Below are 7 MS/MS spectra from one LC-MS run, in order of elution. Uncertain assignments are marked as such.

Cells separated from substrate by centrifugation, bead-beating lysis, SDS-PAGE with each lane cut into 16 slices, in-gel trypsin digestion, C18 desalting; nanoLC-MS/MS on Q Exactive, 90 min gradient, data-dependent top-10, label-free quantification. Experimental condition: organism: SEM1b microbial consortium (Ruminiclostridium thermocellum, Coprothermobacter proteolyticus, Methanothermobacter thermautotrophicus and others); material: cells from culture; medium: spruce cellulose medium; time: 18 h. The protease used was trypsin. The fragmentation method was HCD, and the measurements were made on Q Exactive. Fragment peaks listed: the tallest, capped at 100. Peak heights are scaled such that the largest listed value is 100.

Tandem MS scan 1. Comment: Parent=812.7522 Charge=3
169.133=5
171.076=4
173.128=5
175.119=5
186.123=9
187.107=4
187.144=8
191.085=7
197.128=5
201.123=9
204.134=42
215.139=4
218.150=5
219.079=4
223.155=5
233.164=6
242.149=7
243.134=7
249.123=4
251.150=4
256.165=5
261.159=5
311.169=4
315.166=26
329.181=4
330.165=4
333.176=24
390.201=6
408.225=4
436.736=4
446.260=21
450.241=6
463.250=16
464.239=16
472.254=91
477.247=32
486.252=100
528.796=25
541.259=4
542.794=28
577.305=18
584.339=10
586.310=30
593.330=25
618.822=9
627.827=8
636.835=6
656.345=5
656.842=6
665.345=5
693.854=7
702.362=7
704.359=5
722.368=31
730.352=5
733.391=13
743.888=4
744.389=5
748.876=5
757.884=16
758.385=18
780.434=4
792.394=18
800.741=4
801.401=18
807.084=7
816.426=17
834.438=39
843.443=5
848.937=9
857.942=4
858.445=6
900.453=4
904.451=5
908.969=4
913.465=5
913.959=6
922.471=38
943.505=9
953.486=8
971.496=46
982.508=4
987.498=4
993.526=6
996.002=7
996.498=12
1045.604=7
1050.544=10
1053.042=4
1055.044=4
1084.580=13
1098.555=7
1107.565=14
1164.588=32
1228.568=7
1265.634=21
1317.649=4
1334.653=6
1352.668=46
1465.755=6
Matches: no peptide assigned
Observed mass: 2435.235 Da

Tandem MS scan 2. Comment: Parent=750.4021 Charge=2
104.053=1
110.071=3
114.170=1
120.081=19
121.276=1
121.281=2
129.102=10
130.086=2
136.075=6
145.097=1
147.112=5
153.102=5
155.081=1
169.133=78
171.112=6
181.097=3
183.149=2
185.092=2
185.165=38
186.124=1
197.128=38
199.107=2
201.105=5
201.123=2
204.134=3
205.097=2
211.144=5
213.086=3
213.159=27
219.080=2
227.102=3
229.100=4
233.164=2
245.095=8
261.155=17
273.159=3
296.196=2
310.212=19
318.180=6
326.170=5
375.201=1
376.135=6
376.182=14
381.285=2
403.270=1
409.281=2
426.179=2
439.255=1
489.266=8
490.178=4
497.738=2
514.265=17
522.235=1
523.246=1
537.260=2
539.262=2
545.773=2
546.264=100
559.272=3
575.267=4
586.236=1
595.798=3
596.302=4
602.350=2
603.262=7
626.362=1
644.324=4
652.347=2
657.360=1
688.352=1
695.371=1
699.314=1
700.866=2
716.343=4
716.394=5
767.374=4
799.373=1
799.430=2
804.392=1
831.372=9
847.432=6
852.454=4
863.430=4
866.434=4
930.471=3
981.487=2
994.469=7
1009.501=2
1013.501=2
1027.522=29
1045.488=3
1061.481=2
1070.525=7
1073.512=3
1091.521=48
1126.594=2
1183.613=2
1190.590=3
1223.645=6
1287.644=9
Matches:
#1 VLPVPM(ox)MNIIN(deam)GGK | tentative
#2 VLPVPM(ox)MNILN(deam)GGK | tentative
#3 VLPVPMM(ox)NIIN(deam)GGK | doubtful
Observed mass: 1498.790 Da
Annotation under the best match: 104.053 (immonium M); 129.102 (y1-H2O); 130.086 (y1-NH3); 147.112 (y1); 169.133 (internal PV-CO); 183.149 (internal LP-CO); 185.165 (a2); 186.124 (y2-H2O); 197.128 (internal PV); 204.134 (y2); 211.144 (internal LP); 213.159 (b2); 245.095 (internal PM(ox)); 261.155 (y3); 310.212 (b3); 376.135 (internal PM(ox)M); 376.182 (y4); 381.285 (a4); 409.281 (b4); 489.266 (y5); 490.178 (internal PM(ox)MN); 497.738 (y9++); 514.265 (y10-CH4SO++); 546.264 (y10++); 595.798 (y11++); 596.302 (y11++ isotope); 602.350 (y6); 603.262 (internal PM(ox)MNI); 644.324 (y12++); 700.866 (y13++); 716.343 (internal PM(ox)MNII); 716.394 (y7); 847.432 (y8); 930.471 (y9-CH4SO); 994.469 (y9); 1027.522 (y10-CH4SO); 1091.521 (y10); 1126.594 (y11-CH4SO); 1190.590 (y11); 1223.645 (y12-CH4SO); 1287.644 (y12)

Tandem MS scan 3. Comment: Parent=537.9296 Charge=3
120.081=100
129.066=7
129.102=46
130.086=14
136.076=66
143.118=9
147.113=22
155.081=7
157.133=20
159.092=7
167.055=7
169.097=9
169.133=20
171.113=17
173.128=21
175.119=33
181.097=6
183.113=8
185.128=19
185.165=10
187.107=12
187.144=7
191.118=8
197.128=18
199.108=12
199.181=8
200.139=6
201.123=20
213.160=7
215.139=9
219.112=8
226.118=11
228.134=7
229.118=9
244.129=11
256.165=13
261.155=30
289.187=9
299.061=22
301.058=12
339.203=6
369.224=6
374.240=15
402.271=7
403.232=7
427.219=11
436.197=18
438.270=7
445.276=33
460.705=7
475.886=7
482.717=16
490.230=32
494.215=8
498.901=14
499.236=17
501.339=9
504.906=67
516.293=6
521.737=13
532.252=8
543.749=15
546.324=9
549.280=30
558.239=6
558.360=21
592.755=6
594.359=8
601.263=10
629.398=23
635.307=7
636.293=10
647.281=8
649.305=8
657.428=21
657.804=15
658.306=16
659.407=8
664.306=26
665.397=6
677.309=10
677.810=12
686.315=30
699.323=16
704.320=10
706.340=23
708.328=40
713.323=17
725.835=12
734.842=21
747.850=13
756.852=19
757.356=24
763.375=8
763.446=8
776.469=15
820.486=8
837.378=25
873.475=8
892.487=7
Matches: unassigned
Observed mass: 1610.767 Da

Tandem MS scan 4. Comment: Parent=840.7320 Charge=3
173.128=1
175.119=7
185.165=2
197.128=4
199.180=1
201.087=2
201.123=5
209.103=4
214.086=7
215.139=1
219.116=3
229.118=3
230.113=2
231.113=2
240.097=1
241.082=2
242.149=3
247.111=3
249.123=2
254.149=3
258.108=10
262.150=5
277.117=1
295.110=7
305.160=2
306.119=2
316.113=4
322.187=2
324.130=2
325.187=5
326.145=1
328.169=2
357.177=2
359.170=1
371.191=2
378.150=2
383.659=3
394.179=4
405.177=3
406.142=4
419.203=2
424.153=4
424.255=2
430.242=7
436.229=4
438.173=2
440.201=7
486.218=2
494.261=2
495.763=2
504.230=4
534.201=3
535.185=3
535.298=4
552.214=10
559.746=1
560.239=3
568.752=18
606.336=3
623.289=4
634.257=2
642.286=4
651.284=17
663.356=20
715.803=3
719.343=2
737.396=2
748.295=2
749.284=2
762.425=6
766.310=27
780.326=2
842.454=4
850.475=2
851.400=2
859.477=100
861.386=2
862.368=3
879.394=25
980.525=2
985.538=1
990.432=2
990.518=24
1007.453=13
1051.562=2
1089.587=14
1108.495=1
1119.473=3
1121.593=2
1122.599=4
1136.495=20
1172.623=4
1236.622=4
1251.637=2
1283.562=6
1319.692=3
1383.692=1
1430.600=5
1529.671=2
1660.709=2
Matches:
#1 HADNNVDIQEFM(ox)VMPVGAVNFR picked at isotope +1 | confident
Calculated monoisotopic mass: 2518.1733 Da; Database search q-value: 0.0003; Protein's organism: Tepidimicrobium xylanilyticum; Observed mass: 2519.174 Da (M+1 peak)
Annotation: 175.119 (y1); 197.128 (internal PV); 201.123 (internal DI-CO); 209.103 (b2); 219.116 (internal M(ox)V-CO); 229.118 (internal DI); 230.113 (internal QE-CO); 240.097 (internal QE-H2O); 242.149 (internal IQ); 247.111 (internal M(ox)V); 249.123 (internal EF-CO); 254.149 (internal PVG); 258.108 (internal QE); 277.117 (internal EF); 295.110 (internal FM(ox)); 305.160 (y2-NH3); 306.119 (b3-H2O); 322.187 (y2); 324.130 (b3); 325.187 (internal PVGA); 326.145 (b6++); 328.169 (internal VMP); 357.177 (internal DIQ); 371.191 (internal IQE); 378.150 (internal M(ox)VM); 383.659 (b7++); 394.179 (internal FM(ox)V); 405.177 (internal QEF); 406.142 (internal EFM(ox)-H2O); 419.203 (y3-NH3); 424.153 (internal EFM(ox)); 424.255 (internal PVGAV); 430.242 (y8++); 436.229 (y3); 438.173 (b4); 440.201 (b8++); 486.218 (internal DIQE); 495.763 (y9++); 504.230 (b9++); 534.201 (b5-H2O); 535.185 (b5-NH3); 535.298 (y4); 552.214 (b5); 559.746 (b10-H2O++); 560.239 (b10-NH3++); 568.752 (b10++); 606.336 (y5); 623.289 (a6); 634.257 (b6-NH3); 642.286 (b11++); 651.284 (b6); 663.356 (y6); 715.803 (b12++); 748.295 (b7-H2O); 749.284 (b7-NH3); 762.425 (y7); 766.310 (b7); 842.454 (y8-NH3); 851.400 (a8); 859.477 (y8); 861.386 (b8-H2O); 862.368 (b8-NH3); 879.394 (b8); 990.432 (b9-NH3); 990.518 (y9); 1007.453 (b9); 1089.587 (y10); 1108.495 (a10); 1119.473 (b10-NH3); 1136.495 (b10); 1172.623 (y11-CH4SO); 1236.622 (y11); 1283.562 (b11); 1319.692 (y12-CH4SO); 1383.692 (y12); 1430.600 (b12); 1529.671 (b13); 1660.709 (b14)

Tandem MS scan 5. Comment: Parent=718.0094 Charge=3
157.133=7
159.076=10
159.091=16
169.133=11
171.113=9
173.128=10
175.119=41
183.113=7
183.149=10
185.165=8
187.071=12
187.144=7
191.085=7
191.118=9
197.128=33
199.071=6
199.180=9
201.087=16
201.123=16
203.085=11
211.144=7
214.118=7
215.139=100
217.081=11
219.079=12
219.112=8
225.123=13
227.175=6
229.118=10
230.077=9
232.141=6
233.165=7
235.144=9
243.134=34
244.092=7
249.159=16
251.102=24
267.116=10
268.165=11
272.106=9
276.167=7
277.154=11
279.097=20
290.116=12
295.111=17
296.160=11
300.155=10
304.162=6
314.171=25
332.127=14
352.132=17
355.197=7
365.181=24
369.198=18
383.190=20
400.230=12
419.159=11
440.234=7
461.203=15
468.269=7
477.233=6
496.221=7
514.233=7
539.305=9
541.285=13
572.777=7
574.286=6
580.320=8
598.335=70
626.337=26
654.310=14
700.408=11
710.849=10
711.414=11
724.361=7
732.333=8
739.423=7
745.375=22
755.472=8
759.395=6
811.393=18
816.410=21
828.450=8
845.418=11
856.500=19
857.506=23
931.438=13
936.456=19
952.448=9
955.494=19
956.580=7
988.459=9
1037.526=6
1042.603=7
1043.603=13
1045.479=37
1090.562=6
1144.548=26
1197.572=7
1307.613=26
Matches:
#1 ELASMAEIYVNDAFGTAH(cam)R | leaning
Observed mass: 2151.006 Da
Annotation: 175.119 (y1); 215.139 (a2); 225.123 (b2-H2O); 243.134 (b2); 272.106 (internal ASM-H2O); 290.116 (internal ASM); 296.160 (b3-H2O); 314.171 (b3); 332.127 (internal MAE); 369.198 (y2); 383.190 (b4-H2O); 419.159 (internal SMAE); 440.234 (y3); 477.233 (internal AEIY); 514.233 (b5-H2O); 541.285 (y4); 572.777 (y10++); 654.310 (y11++); 710.849 (y12++); 745.375 (y6); 816.410 (y7); 931.438 (y8); 1045.479 (y9); 1144.548 (y10); 1307.613 (y11)

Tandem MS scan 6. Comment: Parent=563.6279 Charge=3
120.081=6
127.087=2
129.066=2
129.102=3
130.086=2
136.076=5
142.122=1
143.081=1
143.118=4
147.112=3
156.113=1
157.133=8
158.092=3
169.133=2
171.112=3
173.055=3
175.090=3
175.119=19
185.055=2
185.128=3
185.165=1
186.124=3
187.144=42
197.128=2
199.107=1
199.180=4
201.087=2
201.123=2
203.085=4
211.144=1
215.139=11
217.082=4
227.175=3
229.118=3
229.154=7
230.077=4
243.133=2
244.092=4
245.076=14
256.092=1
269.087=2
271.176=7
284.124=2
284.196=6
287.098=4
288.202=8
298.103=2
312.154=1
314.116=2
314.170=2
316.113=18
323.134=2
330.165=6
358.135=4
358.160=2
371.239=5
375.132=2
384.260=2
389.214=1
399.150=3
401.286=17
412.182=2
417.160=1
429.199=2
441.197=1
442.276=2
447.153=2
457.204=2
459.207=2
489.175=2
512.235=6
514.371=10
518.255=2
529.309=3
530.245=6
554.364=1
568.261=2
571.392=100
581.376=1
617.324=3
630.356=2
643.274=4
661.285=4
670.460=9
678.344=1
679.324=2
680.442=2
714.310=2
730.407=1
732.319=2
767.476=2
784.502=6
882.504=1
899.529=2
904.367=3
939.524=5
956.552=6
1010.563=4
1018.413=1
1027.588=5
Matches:
#1 TLDEAMAGDNVGLLLR picked at isotope +1 | confident
Calculated monoisotopic mass: 1686.8611 Da; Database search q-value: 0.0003; Protein's organism: Coprothermobacter proteolyticus; Observed mass: 1687.862 Da (M+1 peak)
Annotation: 129.066 (internal AG); 143.118 (internal GL-CO); 158.092 (y1-NH3); 171.112 (internal GL); 173.055 (internal GD); 175.090 (internal AM-CO); 175.119 (y1); 187.144 (a2); 197.128 (b2-H2O); 199.180 (internal LL-CO); 201.087 (internal EA); 201.123 (internal LD-CO); 203.085 (internal AM); 215.139 (b2); 217.082 (internal DE-CO); 227.175 (internal LL); 229.118 (internal LD); 230.077 (internal DN); 244.092 (internal AGD); 245.076 (internal DE); 271.176 (y2-NH3); 284.196 (internal GLL); 287.098 (internal GDN); 288.202 (y2); 298.103 (internal DEA-H2O); 312.154 (b3-H2O); 316.113 (internal DEA); 330.165 (b3); 358.135 (internal AGDN); 358.160 (internal LDE); 375.132 (internal MAGD); 384.260 (y3-NH3); 401.286 (y3); 429.199 (internal LDEA); 441.197 (b4-H2O); 447.153 (internal DEAM); 459.207 (b4); 512.235 (b5-H2O); 514.371 (y4); 530.245 (b5); 554.364 (y5-NH3); 571.392 (y5); 643.274 (b6-H2O); 661.285 (b6); 670.460 (y6); 714.310 (b7-H2O); 732.319 (b7); 767.476 (y7-NH3); 784.502 (y7); 882.504 (y8-NH3); 899.529 (y8); 904.367 (b9); 939.524 (y9-NH3); 956.552 (y9); 1010.563 (y10-NH3); 1018.413 (b10); 1027.588 (y10)

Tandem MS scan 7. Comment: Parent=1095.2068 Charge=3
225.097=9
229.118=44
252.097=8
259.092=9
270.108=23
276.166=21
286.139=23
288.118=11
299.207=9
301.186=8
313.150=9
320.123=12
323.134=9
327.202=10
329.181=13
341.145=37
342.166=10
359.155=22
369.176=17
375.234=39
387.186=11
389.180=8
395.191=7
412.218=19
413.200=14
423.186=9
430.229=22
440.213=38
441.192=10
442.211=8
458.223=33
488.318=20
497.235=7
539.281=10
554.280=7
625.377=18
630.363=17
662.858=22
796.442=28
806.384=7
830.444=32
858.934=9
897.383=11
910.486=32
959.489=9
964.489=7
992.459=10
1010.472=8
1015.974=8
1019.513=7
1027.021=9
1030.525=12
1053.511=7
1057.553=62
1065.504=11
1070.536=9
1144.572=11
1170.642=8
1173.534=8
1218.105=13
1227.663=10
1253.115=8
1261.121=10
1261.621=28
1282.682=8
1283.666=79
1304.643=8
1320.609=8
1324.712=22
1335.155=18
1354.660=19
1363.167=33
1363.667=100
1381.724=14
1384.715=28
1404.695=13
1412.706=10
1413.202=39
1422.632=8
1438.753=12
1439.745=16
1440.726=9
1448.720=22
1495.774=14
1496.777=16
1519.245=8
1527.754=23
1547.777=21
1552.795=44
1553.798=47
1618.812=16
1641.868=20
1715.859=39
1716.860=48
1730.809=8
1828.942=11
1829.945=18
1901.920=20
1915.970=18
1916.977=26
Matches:
#1 VEGTAVGFSFFSHSIYGGGGPGIFNGNHIVTR picked at isotope +2 | confident
Calculated monoisotopic mass: 3280.6054 Da; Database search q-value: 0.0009; Protein's organism: Methanothermobacter thermautotrophicus; Observed mass: 3282.599 Da (M+2 peak)
Annotation: 229.118 (b2); 270.108 (internal EGT-H2O); 276.166 (y2); 286.139 (b3); 288.118 (internal EGT); 329.181 (internal GTAV); 359.155 (internal EGTA); 369.176 (b4-H2O); 375.234 (y3); 387.186 (b4); 430.229 (a5); 440.213 (b5-H2O); 458.223 (b5); 488.318 (y4); 539.281 (b6-H2O); 625.377 (y5); 662.858 (y12++); 796.442 (y7); 910.486 (y8); 1027.021 (y20++); 1057.553 (y9); 1070.536 (y21++); 1170.642 (y10); 1227.663 (y11); 1261.121 (y24++); 1261.621 (y24++ isotope); 1320.609 (b27-NH3++); 1324.712 (y12); 1354.660 (y26-NH3++); 1363.167 (y26++); 1363.667 (y26++ isotope); 1381.724 (y13); 1412.706 (y27++); 1413.202 (y27++ isotope); 1438.753 (y14); 1439.745 (y14 isotope); 1495.774 (y15); 1496.777 (y15 isotope); 1552.795 (y16); 1553.798 (y16 isotope); 1715.859 (y17); 1716.860 (y17 isotope); 1828.942 (y18); 1829.945 (y18 isotope); 1915.970 (y19); 1916.977 (y19 isotope)